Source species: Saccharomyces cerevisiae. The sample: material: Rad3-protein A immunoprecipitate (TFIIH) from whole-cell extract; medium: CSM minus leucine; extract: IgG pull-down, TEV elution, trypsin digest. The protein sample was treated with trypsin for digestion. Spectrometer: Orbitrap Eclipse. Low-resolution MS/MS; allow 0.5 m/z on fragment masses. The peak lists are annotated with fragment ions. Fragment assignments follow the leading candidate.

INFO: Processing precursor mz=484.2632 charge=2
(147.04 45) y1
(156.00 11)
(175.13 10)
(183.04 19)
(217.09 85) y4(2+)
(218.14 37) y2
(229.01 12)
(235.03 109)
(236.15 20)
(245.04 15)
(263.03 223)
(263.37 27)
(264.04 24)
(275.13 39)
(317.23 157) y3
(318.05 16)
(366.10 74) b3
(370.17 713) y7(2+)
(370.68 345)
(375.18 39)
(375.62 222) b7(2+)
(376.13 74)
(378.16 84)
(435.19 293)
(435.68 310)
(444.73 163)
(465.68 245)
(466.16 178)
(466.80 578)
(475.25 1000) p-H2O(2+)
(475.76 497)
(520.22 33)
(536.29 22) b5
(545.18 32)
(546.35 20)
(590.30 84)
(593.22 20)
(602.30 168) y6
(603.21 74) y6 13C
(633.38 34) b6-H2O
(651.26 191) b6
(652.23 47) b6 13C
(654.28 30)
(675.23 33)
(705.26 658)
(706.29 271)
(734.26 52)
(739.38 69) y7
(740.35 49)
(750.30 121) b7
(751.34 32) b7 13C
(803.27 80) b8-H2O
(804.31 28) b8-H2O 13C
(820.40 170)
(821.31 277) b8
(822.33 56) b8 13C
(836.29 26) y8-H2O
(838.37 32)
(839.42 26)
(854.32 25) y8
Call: LDHGIDVAK
Conf.: very strong
Mods: none
Chemical formula: C42H70N12O14
Theoretical neutral mass: 966.5134 Da
Precursor error: -1.6 ppm
Bond coverage: 7 of 8
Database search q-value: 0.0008
Taxon: Saccharomyces cerevisiae
Stretches of unproven order: G4-I5